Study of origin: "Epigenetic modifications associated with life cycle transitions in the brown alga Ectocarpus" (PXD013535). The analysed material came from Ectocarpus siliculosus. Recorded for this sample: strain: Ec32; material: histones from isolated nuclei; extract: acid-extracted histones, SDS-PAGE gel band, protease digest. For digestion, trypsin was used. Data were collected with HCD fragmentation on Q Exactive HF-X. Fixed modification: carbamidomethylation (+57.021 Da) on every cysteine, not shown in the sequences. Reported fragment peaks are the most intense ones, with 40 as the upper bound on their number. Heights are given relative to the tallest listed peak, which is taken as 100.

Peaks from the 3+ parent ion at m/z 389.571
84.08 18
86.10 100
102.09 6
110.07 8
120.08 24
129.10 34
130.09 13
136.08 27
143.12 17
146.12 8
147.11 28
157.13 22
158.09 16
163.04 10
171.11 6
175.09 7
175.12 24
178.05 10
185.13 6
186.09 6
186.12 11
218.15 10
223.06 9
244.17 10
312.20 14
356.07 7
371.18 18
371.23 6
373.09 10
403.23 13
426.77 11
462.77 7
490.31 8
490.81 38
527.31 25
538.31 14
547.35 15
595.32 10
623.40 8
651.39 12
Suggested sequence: LGRPNLINAAK (prob. 0.99)
Calculated monoisotopic mass: 1165.6931 Da
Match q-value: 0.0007
Protein: T-complex protein 1 subunit alpha (Esi_0006_0148, D8LQJ7)
Organism: Ectocarpus siliculosus
Order taken from the database: R3-N5, N8-A9
Peak annotations: 86.10 -> L/I immonium, 129.10 -> y1-H2O, 147.11 -> y1, 527.31 -> y10++, 84.08 -> K-NH3 immonium, 143.12 -> a2, 538.31 -> b5, 403.23 -> y4, 130.09 -> y1-NH3, 651.39 -> b6, 218.15 -> y2, 623.40 -> a6, 171.11 -> b2